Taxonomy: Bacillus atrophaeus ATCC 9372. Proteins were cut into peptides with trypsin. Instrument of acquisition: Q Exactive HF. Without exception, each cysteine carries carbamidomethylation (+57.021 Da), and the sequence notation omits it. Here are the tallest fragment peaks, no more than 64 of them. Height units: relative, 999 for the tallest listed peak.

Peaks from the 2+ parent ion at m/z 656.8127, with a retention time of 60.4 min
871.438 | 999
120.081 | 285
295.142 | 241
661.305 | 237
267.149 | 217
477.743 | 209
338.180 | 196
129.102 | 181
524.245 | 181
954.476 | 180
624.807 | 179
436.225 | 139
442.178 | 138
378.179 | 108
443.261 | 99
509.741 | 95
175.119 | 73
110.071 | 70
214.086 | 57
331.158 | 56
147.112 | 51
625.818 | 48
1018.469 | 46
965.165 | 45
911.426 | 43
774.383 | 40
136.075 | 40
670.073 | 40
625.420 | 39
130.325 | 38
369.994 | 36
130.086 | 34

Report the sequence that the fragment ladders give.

Converting the precursor at m/z 656.8127 (2+) to neutral mass gives 1311.611 Da.

With water plus a proton (19.018) as the starting point, the y ladder from the C-terminus reads:
y1 175.119: +156.101 = R
y2 338.180: +163.061 = Y
y ion 524.245: +186.065 = a gap that may be W, or A + D, or E + G (this step gives no order)
y ion 661.305: +137.060 = H
y ion 774.383: +113.078 = L/I
y ion 871.438: +97.055 = P
y ion 1018.469: +147.031 = M(+15.99)
From the last y ion up to MH+: 294.15 = maybe F + F

Take a proton (1.007) as the start and read the b series from the N-terminus:
b2 295.142: +294.135 = maybe F + F
b3 442.178: +147.036 = M(+15.99)

These singly charged ions give only part of the sequence: [294.135 Da]M[Oxidation]PLH[186.065 Da]YR. Read L as L or I.

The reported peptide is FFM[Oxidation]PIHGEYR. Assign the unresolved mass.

294.135 Da is FF, whose residues add up to 294.137.
186.065 Da is GE, whose residues add up to 186.064.
Total: 1311.607 Da calculated, 1311.611 Da from the precursor.

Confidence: secure
Ion assignments:
175.119	y1
338.180	y2
524.245	y4
661.305	y5
331.158	y5++
774.383	y6
871.438	y7
436.225	y7++
1018.469	y8
509.741	y8++
295.142	b2
442.178	b3
954.476	y8-CH4SO
477.743	y8-CH4SO++
378.179	b3-CH4SO
267.149	a2
624.807	prec-CH4SO++
110.071	imm H
120.081	imm F
136.075	imm Y